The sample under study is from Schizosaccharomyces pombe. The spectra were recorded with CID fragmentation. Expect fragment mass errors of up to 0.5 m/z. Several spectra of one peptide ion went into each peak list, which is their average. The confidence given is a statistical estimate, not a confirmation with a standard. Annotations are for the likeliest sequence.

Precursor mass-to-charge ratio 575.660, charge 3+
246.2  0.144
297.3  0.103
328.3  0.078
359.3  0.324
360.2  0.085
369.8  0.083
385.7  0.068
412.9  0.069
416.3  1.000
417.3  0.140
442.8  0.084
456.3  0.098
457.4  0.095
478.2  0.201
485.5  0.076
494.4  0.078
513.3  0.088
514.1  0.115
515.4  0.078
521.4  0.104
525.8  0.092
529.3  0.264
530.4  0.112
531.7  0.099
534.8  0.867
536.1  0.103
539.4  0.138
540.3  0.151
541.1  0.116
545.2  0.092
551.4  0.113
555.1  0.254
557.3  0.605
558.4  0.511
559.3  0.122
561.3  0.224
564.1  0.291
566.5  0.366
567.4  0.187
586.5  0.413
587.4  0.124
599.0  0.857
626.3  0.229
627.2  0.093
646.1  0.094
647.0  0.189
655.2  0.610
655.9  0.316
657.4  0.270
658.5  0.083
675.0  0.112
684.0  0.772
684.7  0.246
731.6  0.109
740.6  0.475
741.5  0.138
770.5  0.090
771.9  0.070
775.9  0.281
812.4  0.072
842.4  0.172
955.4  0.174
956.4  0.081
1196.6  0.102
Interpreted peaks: y2 = 246.2, y3 = 359.3, y4 = 416.3, y5 = 529.3, y6 = 586.5, y7 = 657.4, y8 = 770.5, y8^2+ = 385.7, b4 = 328.3, b5 = 456.3, b6 = 513.3, b7 = 626.3, b9 = 842.4, b10 = 955.4, b10^2+ = 478.2, b11^2+ = 534.8, b13 = 1196.6, b13^2+ = 599.0, b14^2+ = 655.2, b15^2+ = 684.0, b16^2+ = 740.6, b17^2+ = 775.9, b9-H2O^2+ = 412.9, b11-H2O^2+ = 525.8, b12-H2O^2+ = 561.3, b15-H2O^2+ = 675.0, b16-H2O^2+ = 731.6, y3 isotope = 360.2, y4 isotope = 417.3, y5 isotope = 530.4, y6 isotope = 587.4, b7 isotope = 627.2, y7 isotope = 658.5, b10 isotope = 956.4
Call: QGAAQGLSEILAGLGLAR [99%]
PTMs: none
Elemental formula: C74H129N23O24
Theoretical neutral mass: 1723.9581 Da
Cleavages seen: 13 of 17
Protein's organism: Schizosaccharomyces pombe